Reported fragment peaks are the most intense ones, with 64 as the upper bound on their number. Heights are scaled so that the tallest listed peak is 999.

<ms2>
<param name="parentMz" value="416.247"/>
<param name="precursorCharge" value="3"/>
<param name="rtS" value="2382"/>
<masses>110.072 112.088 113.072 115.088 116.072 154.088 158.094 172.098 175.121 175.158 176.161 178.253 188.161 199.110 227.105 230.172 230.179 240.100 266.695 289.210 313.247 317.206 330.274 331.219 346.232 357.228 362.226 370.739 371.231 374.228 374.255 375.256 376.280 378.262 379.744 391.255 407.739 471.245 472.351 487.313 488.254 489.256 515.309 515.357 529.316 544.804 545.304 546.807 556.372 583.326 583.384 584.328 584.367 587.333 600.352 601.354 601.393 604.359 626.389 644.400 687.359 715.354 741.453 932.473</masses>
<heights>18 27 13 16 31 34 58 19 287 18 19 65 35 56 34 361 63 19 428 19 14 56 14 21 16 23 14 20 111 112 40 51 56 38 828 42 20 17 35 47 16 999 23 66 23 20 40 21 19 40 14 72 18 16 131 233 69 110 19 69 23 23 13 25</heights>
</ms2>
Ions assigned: 175.121 [y1 +R], 266.695 [y2(2+) +K[TMT6plex]], 331.219 [y3(2+) +E], 379.744 [y4(2+) +P], 317.206 [b1 +[TMT6plex]-S], 374.228 [b2 +G], 489.256 [b3 +D], 715.354 [b5 +PE], 158.094 [y1-17], 515.357 [y2-17], 644.400 [y3-17], 741.453 [y4-17], 370.739 [y4-18(2+)], 371.231 [y4-17(2+)], 471.245 [b3-18], 289.210 [a1], 346.232 [a2], 687.359 [a5], 199.110 [int. PE-28], 227.105 [int. PE], 487.313 [int. EK[TMT6plex]], 584.367 [int. PEK[TMT6plex]], 112.088 [imm R-17], 230.172 [intact tag]
Proposed sequence: [TMT6plex]-SGDPEK[TMT6plex]R [firm, 99%]
Elemental formula: C47[13C]8H93N13[15N]2O17
Matched intensity: 70%
Backbone bonds with an ion: 6 of 6
Protein: Pyridoxal 5'-phosphate synthase subunit PdxS (pdxS, B8FZR3)
Residues: 240-246
Species: Desulfitobacterium hafniense

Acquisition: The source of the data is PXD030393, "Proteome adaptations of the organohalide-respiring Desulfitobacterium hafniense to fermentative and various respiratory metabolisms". Sample from Desulfitobacterium hafniense DCB-2. The sample: strain: DCB-2; material: cells; extract: OFF-Gel peptide fraction; fraction: 07. Protein cleavage by trypsin. The peptide ions were fragmented by HCD; the mass spectrometer was Orbitrap Fusion Lumos.